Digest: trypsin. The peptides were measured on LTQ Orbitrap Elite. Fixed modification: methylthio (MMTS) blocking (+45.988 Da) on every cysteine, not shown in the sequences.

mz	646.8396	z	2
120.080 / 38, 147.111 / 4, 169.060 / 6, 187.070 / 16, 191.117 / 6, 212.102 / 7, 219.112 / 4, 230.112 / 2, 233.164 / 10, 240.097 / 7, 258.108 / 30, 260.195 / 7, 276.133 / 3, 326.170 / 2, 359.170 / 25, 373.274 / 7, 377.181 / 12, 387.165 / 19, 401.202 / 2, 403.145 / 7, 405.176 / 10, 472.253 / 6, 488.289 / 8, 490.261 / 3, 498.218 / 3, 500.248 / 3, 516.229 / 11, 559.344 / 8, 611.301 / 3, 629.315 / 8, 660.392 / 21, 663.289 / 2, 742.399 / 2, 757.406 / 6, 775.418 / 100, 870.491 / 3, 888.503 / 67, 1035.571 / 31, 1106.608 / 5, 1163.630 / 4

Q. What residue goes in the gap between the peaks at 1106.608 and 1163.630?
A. The difference is 57.022, which corresponds to glycine (G), residue mass 57.021.

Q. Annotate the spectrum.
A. 120.080 [immonium F] | 147.111 [y1] | 169.060 [b2-18] | 187.070 [b2] | 191.117 [internal AF-28] | 219.112 [internal AF] | 230.112 [a3] | 240.097 [b3-18] | 258.108 [b3] | 260.195 [y2] | 276.133 [internal GAF] | 377.181 [a4] | 387.165 [b4-18] | 401.202 [internal IDTA] | 403.145 [internal DTAD] | 405.176 [b4] | 500.248 [b5-18] | 559.344 [y5] | 660.392 [y6] | 757.406 [y7-18] | 775.418 [y7] | 870.491 [y8-18] | 888.503 [y8] | 1035.571 [y9] | 1106.608 [y10] | 1163.630 [y11]

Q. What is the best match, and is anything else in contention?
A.
#1 EGAFIDTADLLK, probability 99%

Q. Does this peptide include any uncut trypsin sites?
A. Zero.